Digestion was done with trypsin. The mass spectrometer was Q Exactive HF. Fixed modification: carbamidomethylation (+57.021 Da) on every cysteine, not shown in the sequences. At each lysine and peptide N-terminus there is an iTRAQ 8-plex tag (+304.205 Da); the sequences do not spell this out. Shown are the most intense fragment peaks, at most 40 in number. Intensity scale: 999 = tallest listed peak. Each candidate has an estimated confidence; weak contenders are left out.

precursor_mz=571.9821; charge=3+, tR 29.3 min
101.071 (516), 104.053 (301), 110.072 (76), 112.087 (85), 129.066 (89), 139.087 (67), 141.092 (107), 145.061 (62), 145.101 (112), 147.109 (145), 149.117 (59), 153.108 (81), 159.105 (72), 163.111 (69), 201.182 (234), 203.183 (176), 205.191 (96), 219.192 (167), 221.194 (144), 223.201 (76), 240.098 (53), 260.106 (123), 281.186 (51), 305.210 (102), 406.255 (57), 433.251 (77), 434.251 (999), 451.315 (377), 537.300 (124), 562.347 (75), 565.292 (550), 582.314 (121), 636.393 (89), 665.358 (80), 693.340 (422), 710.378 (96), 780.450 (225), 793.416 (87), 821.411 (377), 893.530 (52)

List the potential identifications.
EMQQLSGGQK
Estimated confidence: 99%

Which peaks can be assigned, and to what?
{"immonium Q": 101.071, "immonium M": 104.053, "internal SG": 145.061, "internal MQ": 260.106, "intact tag": 305.210, "a1": 406.255, "b1": 434.251, "y1": 451.315, "a2": 537.300, "y2-NH3": 562.347, "b2": 565.292, "y3": 636.393, "a3": 665.358, "y5": 780.450, "a4": 793.416, "b4": 821.411, "y6": 893.530}

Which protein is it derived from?
Structural maintenance of chromosomes protein (SMC3, A0A452E836), residues 1111 to 1120 (not unique: other genes encoding it, 4).

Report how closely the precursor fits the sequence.
Taking 571.9853 as the calculated m/z, the error equals -5.6 ppm.

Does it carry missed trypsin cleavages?
Missed sites: 0.